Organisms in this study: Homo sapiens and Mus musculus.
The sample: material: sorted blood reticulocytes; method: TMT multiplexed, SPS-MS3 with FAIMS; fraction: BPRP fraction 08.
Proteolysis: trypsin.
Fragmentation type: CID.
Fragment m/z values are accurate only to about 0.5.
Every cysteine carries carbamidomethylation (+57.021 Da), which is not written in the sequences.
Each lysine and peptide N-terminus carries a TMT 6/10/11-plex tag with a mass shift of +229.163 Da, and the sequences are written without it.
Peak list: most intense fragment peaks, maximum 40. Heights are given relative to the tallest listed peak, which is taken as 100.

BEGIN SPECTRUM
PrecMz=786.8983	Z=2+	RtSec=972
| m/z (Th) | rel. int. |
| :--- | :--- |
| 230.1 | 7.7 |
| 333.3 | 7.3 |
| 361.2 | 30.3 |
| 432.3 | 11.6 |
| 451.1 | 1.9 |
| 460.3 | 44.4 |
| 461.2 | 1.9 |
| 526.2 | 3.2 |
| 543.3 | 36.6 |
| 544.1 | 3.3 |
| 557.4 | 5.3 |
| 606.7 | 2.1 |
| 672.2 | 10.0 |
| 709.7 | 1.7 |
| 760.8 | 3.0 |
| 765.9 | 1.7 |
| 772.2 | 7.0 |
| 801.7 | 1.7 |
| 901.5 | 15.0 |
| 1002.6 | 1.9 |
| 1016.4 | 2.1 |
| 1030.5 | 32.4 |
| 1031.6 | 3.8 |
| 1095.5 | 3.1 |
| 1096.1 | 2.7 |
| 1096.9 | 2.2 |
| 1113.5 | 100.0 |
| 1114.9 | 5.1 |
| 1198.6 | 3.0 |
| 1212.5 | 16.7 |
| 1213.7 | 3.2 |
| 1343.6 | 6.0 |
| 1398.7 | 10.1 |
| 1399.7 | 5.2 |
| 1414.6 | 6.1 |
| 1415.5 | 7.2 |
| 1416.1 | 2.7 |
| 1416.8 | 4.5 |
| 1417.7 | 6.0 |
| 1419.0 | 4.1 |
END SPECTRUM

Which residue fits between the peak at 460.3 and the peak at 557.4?
Observed difference: 97.1. Matching residue: proline (P). Residue mass: 97.1.

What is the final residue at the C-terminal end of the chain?
R, that is, arginine.

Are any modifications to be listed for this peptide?
No, there is none to report.

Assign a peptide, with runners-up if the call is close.
- MVPSQEEPAAER: 0.99

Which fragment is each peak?
1113.5 [y10], 460.3 [b2], 543.3 [y5], 1030.5 [b7], 361.2 [b1], 1212.5 [y11], 901.5 [b6], 432.3 [a2], 1398.7 [b11], 672.2 [y6], 333.3 [a1], 557.4 [b3], 1399.7 [b11 13C], 1031.6 [b7 13C], 544.1 [y5 13C], 1213.7 [y11 13C], 1095.5 [y10-18], 1198.6 [b9], 1016.4 [y9], 606.7 [y11^2], 461.2 [b2 13C]